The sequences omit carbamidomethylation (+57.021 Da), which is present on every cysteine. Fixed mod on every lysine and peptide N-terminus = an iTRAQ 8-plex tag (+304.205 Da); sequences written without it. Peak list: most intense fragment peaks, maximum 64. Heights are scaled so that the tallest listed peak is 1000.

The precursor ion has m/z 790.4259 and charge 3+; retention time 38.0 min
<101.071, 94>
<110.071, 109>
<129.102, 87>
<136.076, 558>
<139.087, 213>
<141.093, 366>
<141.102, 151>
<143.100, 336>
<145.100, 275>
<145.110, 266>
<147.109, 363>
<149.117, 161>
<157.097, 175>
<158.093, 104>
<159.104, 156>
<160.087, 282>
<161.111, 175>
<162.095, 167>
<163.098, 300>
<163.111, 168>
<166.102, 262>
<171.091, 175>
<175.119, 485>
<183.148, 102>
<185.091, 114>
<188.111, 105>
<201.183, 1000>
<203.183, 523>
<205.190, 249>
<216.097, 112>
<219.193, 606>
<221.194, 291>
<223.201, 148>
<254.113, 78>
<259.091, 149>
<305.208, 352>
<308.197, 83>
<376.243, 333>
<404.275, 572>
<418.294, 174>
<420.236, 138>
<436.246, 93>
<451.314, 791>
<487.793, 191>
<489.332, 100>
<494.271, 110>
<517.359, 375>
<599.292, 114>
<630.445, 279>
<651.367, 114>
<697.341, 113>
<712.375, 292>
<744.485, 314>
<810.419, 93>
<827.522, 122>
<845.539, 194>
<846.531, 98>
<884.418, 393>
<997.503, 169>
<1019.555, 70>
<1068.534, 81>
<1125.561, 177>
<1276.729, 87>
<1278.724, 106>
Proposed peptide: VLINTPSSQGAIGDIYNFR
Match confidence: 0.99
PTMs: only the fixed ones
Chemical formula: C99[13C]7H169N28[15N]O32
Explained intensity: 31%
Cleavages seen: 12 of 18
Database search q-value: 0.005
Source protein: Aldehyde-alcohol dehydrogenase (MAE_49340, B0JW13)
Precursor neutral mass: 2368.256 Da
Residues whose order the peaks leave open: P6-Q9, G13-D14, Y16-F18
Matched peaks: 101.071 Q immonium | 136.076 Y immonium | 158.093 y_1-NH3 | 175.119 y_1 | 305.208 whole tag | 404.275 b_1 | 517.359 b_2 | 599.292 y_4 | 630.445 b_3 | 712.375 y_5 | 744.485 b_4 | 827.522 b_5-H2O | 845.539 b_5 | 884.418 y_7 | 997.503 y_8 | 1068.534 y_9 | 1125.561 y_10

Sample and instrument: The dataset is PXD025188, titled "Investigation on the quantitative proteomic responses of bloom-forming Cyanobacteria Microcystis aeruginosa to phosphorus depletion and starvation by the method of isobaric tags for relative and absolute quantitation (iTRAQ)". The sample was obtained from Microcystis aeruginosa. Experimental condition: strain: FACHB-905; material: cells; medium: BG-11 with varied phosphorus; time: 7 days; mixed conditions: phosphorus 5.4 mg/L (2 replicates), 0.054 mg/L (3 replicates), 0 mg/L (3 replicates); fraction: SCX fraction 6. The protease used was trypsin. MS2 spectra: HCD, acquired on Q Exactive HF.